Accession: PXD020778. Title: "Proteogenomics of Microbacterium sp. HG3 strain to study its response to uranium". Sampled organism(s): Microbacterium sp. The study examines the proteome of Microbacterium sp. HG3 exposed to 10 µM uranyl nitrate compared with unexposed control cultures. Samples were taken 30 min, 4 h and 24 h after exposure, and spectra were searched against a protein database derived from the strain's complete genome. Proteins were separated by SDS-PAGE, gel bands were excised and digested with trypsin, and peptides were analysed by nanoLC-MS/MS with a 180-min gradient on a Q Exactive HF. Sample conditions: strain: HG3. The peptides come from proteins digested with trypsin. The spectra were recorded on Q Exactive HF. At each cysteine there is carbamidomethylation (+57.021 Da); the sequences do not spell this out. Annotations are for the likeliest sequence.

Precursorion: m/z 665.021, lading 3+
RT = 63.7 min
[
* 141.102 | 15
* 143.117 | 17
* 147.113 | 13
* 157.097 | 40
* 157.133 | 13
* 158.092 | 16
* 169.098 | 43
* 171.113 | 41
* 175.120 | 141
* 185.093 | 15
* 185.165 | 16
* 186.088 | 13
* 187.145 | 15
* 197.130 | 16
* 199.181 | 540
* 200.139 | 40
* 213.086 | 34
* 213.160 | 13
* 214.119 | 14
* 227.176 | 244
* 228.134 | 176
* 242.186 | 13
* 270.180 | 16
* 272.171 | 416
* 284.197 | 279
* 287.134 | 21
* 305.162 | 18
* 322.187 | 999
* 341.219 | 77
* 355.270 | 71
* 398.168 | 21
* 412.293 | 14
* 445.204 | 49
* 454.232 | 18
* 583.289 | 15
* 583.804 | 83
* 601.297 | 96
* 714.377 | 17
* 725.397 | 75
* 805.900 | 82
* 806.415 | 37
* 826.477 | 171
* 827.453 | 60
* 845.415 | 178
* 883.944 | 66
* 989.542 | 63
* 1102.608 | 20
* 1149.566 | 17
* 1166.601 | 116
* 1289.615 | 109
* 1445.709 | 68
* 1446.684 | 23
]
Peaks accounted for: 175.120 [y1 +R]; 322.187 [y2 +F]; 1166.601 [y9]; 583.804 [y9++]; 805.900 [y14++]; 883.944 [y16++ +GV]; 227.176 [b2 +LL]; 284.197 [b3 +G]; 827.453 [b9]; 158.092 [y1-NH3]; 305.162 [y2-NH3]; 1149.566 [y9-NH3]; 199.181 [a2]; 143.117 [int(LG-CO)]; 157.097 [int(GV)]; 171.113 [int(LG)]; 185.093 [int(DP-CO)]; 213.086 [int(DP)]; 214.119 [int(GVG)]; 270.180 [int(LGV)]
Candidate: LLGVGGSKDPLEAYRDFR, high, 90%
Chemical formula: C89H141N25O27
Monoisotopic mass: 1992.0429 Da
Bond coverage: 6 of 17
Neutral mass: 1992.041 Da